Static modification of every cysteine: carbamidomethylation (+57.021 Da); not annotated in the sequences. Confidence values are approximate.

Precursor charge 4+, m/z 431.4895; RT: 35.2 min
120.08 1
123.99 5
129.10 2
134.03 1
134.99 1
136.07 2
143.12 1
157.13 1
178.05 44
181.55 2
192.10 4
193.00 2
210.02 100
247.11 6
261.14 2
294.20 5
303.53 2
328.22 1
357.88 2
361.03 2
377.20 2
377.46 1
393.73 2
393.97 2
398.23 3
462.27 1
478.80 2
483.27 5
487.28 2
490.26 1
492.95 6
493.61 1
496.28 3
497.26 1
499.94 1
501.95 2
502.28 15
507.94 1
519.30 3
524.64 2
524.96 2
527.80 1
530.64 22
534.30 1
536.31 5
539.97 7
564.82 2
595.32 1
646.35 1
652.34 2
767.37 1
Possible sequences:
  RTLKRLGMDGYRGIS - secure, 99%
Share of listed intensity explained: 17%
Source protein: Lysozyme C (LYZ, P61626)
Species: Homo sapiens
Neutral mass: 1721.929 Da
Stretches of unproven order: R1-R5, L6-M8
Peaks accounted for:
m/z 136.07: imm Y
m/z 328.22: b5++
m/z 357.88: b9+++
m/z 478.80: b8++
m/z 483.27: b12+++
m/z 502.28: b13+++
m/z 527.80: b9-NH3++
m/z 536.31: b9++
m/z 539.97: b14+++
m/z 564.82: b10++
m/z 595.32: y5+
m/z 646.35: b11++
m/z 652.34: y6+
m/z 767.37: y7+

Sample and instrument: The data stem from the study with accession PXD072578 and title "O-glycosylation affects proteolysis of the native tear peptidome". The specimen is from Homo sapiens. Recorded for this sample: material: tear fluid; extract: endogenous peptides (10 kDa filtrate). Note that the peptides were measured with no protease digestion. Spectra were acquired by HCD fragmentation; the instrument was Orbitrap Eclipse.